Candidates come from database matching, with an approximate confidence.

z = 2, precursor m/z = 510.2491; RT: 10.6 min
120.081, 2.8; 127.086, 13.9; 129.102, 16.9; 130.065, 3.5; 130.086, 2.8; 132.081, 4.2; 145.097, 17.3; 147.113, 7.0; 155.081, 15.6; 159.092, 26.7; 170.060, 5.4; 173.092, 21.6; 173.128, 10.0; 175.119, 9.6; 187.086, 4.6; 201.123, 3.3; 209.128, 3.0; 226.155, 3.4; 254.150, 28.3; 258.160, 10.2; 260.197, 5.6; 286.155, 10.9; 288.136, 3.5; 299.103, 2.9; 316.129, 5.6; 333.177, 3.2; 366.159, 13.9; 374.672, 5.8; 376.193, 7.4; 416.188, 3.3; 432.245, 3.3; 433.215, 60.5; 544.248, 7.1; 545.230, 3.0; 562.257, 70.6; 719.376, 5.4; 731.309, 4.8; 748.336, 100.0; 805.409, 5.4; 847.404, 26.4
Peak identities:
175.12	y1 +R
376.19	y3 +SN
433.22	y4 +G
562.26	y5 +E
748.34	y6 +W
374.67	y6++
847.40	y7 +V
173.09	b2 +AT
416.19	y4-NH3
544.25	y5-H2O
545.23	y5-NH3
731.31	y6-NH3
366.16	y6-NH3++
155.08	b2-H2O
254.15	b3-H2O
145.10	a2
173.13	int. TV-CO
201.12	int. TV
258.16	int. VW-CO
286.16	int. VW
288.14	int. WE-CO
316.13	int. WE
159.09	imm. W
Proposed peptide: ATVWEGSNR (almost certain)
Precursor error: +0.4 ppm
Matched intensity: 83%
Neutral mass: 1018.484 Da
Residues the ladder does not order: A1-T2, S7-N8

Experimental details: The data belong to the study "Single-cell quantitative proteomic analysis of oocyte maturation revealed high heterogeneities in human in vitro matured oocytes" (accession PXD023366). The sample was obtained from Homo sapiens. Sample details: material: oocyte (single cell); time: metaphase II; treatment: in vitro maturation. Proteins were proteolysed with trypsin. Fragmentation: HCD; instrument: Q Exactive HF.